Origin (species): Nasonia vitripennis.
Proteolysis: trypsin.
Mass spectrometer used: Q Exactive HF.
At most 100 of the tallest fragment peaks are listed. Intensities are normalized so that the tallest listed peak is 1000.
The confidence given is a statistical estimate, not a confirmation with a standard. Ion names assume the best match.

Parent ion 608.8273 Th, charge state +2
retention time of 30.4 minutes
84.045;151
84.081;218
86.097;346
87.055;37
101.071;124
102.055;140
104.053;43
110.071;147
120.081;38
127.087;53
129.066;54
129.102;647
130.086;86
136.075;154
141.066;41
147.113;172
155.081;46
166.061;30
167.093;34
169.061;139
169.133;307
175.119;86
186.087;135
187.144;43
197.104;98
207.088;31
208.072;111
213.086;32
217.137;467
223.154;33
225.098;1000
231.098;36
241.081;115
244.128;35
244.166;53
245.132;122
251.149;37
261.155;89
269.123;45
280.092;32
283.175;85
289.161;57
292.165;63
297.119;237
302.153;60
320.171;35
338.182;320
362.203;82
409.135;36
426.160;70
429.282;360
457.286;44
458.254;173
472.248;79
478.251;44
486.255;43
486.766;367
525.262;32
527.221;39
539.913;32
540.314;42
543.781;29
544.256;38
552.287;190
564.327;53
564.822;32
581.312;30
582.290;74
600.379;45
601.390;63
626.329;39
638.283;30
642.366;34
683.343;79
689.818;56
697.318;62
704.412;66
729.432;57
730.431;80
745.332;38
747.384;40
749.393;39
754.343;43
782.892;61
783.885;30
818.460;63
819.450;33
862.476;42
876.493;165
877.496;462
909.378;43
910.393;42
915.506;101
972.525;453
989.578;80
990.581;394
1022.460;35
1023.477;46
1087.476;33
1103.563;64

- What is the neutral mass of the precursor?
  A neutral mass of 1215.640 Da follows from (m/z − 1.00728) × 2.

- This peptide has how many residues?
  Residues: 11.

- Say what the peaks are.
  y1 (147.113); y4 (429.282); y6 (704.412); y8 (915.506); y8++ (458.254); y9 (972.525); y9++ (486.766); y10 (1103.563); y10++ (552.287); b2 (245.132); b3 (302.153); y1-H2O (129.102); y1-NH3 (130.086); y5-NH3 (540.314); y9-NH3++ (478.251); a2 (217.137); internal GPN (269.123); internal PGK (283.175); imm(Q-NH3) (84.045); imm(K-NH3) (84.081); imm(L/I) (86.097); imm(N) (87.055); imm(Q) (101.071); imm(M) (104.053); imm(F) (120.081)

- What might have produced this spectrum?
  IMGPNFQPGKK
ID confidence: 99%
Probable second peptide in the scan: SHIFESLRPK, charge 2, m/z 607.34; its peaks: b2 (225.098); y2 (244.166); b3 (338.182); y5 (600.379); y7 (876.493); y8 (989.578)